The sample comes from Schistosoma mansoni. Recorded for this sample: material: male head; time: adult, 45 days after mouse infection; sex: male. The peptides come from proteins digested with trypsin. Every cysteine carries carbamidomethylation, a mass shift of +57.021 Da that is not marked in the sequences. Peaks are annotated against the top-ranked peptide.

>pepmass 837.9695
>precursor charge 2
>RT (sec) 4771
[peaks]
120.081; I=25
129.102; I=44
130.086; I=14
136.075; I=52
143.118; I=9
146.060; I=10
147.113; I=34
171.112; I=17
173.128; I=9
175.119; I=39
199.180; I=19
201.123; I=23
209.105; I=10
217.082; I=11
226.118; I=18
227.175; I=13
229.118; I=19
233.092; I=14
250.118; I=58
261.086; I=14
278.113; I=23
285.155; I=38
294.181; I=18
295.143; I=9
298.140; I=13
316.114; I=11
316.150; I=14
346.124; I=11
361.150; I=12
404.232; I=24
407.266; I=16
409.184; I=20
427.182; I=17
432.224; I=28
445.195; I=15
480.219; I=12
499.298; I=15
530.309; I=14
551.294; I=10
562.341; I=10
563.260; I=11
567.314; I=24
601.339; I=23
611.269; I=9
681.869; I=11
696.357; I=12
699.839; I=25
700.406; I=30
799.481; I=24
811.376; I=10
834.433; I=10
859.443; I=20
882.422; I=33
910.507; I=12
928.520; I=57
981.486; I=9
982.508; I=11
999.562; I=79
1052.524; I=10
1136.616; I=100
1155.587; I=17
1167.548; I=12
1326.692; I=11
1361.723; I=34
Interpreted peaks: 175.119 (y1), 199.180 (a2), 227.175 (b2), 530.309 (y5), 563.260 (int. PQHAE), 601.339 (y6), 700.406 (y7), 799.481 (y8), 859.443 (b8-NH3), 910.507 (y9-H2O), 928.520 (y9), 999.562 (y10), 1136.616 (y11), 1361.723 (y13)
Likeliest peptide: LLSPQHAEVVAGALNR, 99%
PTMs: none | Matched intensity: 35% | Bonds covered: 10 of 15 | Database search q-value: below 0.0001 | Precursor neutral mass: 1673.924 Da
Probable co-eluting peptide: NYTEDAVADEYGTVK/2 at m/z 837.88, with 147.113 (y1), 278.113 (b2), 567.314 (y5), 696.357 (y6), 882.422 (y8), 981.486 (y9), 1052.524 (y10), 1167.548 (y11)